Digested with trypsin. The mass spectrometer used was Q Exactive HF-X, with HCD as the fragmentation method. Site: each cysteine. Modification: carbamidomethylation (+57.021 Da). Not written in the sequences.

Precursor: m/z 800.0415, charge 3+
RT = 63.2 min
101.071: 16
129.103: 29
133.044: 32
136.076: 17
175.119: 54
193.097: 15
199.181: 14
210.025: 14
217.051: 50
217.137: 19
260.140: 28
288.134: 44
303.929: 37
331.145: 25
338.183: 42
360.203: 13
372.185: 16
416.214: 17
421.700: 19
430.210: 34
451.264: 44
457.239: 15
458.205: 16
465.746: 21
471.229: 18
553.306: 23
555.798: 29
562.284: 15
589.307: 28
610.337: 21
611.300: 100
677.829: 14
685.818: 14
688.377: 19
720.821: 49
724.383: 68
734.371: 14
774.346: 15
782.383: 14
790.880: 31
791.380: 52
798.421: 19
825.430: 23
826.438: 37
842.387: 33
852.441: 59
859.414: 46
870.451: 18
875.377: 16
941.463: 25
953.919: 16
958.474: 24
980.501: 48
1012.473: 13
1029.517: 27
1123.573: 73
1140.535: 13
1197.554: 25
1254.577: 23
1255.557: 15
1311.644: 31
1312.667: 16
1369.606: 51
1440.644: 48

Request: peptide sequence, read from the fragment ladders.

With a charge of 3+, the precursor at m/z 800.0415 amounts to 2397.103 Da as a neutral molecule.

y-ion series, C-terminus onward, starting at 19.018 (water plus a proton):
y1 175.119: +156.101 = R
y2 338.183: +163.064 = Y
y3 451.264: +113.081 = L/I
y4 611.300: +160.036 = C(+57.02)
y5 724.383: +113.083 = L/I
y6 852.441: +128.058 = Q
y7 980.501: +128.060 = Q
y8 1140.535: +160.034 = C(+57.02)
y9 1197.554: +57.019 = G
y10 1254.577: +57.023 = G
y11 1369.606: +115.029 = a mass that would fit D
y12 1440.644: +71.038 = A
MH+ minus the last y ion: 957.47 = a stretch that the mass alone does not identify

b ladder from the N-terminus, baseline proton = 1.007:
b? 859.414: +858.407 = a stretch that the mass alone does not identify
b? 958.474: +99.060 = V
b? 1029.517: +71.043 = A

Sequence with mass gaps: [gap 858.407]VA[gap 115.029]GGCQQLCLYR. L stands for leucine or isoleucine, which have the same mass.

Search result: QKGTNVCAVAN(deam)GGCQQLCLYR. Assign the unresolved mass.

858.407 = QKGTNVC(cam)A (calculated 858.402)
115.029 = N(deam) (calculated 115.027)
Peptide mass: 2397.099 Da (calculated).

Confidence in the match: strong
What each peak is: a1 at 101.07, imm. C(cam) at 133.04, imm. Y at 136.08, y1 at 175.12, internal-VCA at 331.15, y2 at 338.18, b8-NH3^2 at 421.70, b8^2 at 430.21, y3 at 451.26, b9-NH3^2 at 471.23, b6-H2O at 610.34, y4 at 611.30, y12^2 at 720.82, y5 at 724.38, b8-NH3 at 842.39, y6 at 852.44, b8 at 859.41, b9-NH3 at 941.46, b9 at 958.47, y7 at 980.50, b10 at 1029.52, y8 at 1140.54, y9 at 1197.55, y10 at 1254.58, y11 at 1369.61, y12 at 1440.64